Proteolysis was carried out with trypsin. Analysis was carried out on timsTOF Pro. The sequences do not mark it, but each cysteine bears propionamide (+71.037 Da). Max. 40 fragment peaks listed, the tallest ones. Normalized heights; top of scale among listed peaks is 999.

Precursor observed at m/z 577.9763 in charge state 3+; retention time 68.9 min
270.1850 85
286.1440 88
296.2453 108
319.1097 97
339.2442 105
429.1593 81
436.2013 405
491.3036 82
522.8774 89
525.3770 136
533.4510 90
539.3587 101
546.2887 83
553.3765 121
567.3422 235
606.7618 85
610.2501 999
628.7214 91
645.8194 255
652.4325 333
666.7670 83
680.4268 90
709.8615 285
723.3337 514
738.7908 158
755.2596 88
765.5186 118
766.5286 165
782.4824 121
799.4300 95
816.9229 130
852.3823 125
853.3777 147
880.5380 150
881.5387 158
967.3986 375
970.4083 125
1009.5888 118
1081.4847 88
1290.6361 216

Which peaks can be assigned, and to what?
b5²⁺ 270.1850; y4 436.2013; b5 539.3587; y5 610.2501; y11²⁺ 645.8194; b6 652.4325; y12²⁺ 709.8615; y6 723.3337; b7 765.5186; y14²⁺ 816.9229; y7 852.3823; b8 880.5380; b8 iso1 881.5387; y8 967.3986; b9 1009.5888; y11 1290.6361

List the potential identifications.
VTLKPILDEICDSSK
Conf.: confident

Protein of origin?
Ras GTPase-activating protein 2 (RASA2, Q15283), residues 420 to 434.

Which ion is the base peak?
Ion: y5. m/z: 610.2501. Corresponds to the last 5 residues (CDSSK), charge 1+.